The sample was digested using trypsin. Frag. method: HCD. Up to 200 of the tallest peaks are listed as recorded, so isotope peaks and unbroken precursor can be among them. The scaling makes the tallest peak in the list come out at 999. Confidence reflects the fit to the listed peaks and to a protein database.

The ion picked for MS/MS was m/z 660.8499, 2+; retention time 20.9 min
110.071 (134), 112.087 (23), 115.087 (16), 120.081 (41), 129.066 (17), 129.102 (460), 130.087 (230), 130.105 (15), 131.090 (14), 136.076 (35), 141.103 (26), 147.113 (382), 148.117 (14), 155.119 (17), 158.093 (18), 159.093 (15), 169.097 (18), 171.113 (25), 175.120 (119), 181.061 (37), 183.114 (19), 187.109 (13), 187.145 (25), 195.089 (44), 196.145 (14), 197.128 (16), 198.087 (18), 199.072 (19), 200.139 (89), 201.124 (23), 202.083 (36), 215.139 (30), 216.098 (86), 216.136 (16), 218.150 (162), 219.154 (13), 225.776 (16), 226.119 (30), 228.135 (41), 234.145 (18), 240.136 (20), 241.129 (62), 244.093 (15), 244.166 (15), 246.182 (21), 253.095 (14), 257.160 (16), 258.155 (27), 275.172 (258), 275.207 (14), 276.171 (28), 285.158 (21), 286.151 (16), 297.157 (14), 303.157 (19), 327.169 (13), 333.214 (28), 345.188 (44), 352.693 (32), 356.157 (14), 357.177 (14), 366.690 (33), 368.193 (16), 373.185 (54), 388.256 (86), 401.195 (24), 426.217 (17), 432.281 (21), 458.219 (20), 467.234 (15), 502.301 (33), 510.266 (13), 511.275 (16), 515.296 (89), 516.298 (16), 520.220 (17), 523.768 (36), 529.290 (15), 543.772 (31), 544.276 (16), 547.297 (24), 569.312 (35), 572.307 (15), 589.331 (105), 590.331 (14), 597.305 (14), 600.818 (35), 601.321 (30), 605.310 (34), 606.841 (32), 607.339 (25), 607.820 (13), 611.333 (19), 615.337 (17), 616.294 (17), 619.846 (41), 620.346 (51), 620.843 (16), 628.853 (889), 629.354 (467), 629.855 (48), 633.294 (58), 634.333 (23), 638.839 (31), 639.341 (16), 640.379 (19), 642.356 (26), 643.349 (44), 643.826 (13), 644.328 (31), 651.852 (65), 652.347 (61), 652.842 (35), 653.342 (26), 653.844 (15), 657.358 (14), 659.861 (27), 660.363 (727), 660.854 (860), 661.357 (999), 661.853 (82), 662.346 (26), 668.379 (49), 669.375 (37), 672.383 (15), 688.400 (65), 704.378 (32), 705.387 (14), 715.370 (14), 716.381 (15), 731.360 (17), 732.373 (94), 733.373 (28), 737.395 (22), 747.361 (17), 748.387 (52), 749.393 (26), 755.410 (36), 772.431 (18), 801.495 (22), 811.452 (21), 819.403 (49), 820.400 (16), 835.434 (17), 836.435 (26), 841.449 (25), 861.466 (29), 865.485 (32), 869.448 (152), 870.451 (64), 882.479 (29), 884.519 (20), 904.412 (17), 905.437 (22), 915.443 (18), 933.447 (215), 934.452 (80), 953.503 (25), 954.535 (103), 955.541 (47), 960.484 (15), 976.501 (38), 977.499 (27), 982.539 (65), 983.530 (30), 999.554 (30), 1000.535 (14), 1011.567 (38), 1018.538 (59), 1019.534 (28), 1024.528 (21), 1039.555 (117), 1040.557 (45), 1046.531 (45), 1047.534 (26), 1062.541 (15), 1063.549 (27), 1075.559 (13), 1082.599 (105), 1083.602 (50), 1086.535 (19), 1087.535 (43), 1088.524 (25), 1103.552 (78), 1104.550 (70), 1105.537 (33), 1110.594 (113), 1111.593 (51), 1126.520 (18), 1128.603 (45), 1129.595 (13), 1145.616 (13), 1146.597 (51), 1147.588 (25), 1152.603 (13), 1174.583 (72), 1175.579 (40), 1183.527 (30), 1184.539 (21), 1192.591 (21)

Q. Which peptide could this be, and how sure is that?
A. TRDM[+15.9949]IVSNLGAK
Certainty: 0.99

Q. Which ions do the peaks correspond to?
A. Imm-R-NH3 (112.087); y1-H2O (129.102); y1-NH3 (130.087); y1-H2O M+1 (130.105); y1-NH3 M+1 (131.090); y1 (147.113); y1 M+1 (148.117); y2-H2O (200.139); y2-NH3 (201.124); y2 (218.150); y2 M+1 (219.154); b2-NH3 (241.129); y3-H2O (257.160); b2 (258.155); y3 (275.172); internal NLG (285.158); a3 (345.188); b3-NH3 (356.157); b6++ (366.690); b3 (373.185); y4 (388.256); b8-H2O++ (458.219); y5 (502.301); b4 (520.220); b9++ (523.768); b10-NH3++ (543.772); b10-NH3++ M+1 (544.276); y6-NH3 (572.307); y6 (589.331); y6 M+1 (590.331); precursor-CH4SO++ (628.853); precursor-CH4SO++ M+1 (629.354); precursor-CH4SO++ M+2 (629.855); precursor-H2O++ (651.852); precursor++ (660.854); precursor++ M+1 (661.357); precursor++ M+2 (661.853); y7 (688.400); a6 (704.378); a6 M+1 (705.387); b6 (732.373); b6 M+1 (733.373); b7-CH4SO (755.410); b7 (819.403); b7 M+1 (820.400); b8-CH4SO (869.448); b8-CH4SO M+1 (870.451); y9-CH4SO (884.519); b8-H2O (915.443); b8 (933.447); b8 M+1 (934.452); b9-CH4SO (982.539); y10-CH4SO (999.554); a9 (1018.538); a9 M+1 (1019.534); b10-CH4SO (1039.555); b10-CH4SO M+1 (1040.557); b9 (1046.531); b9 M+1 (1047.534); y10 (1063.549); a10 (1075.559); b10-NH3 (1086.535); b10 (1103.552); b10 M+1 (1104.550); b11-CH4SO (1110.594); b11-CH4SO M+1 (1111.593); a11 (1146.597); b11 (1174.583); b11 M+1 (1175.579)

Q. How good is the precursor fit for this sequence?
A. The mass error is -1.1 ppm, as the calculated m/z is 660.8506.

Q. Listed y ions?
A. y1, y2, y3, y4, y5, y6, y7 and y10.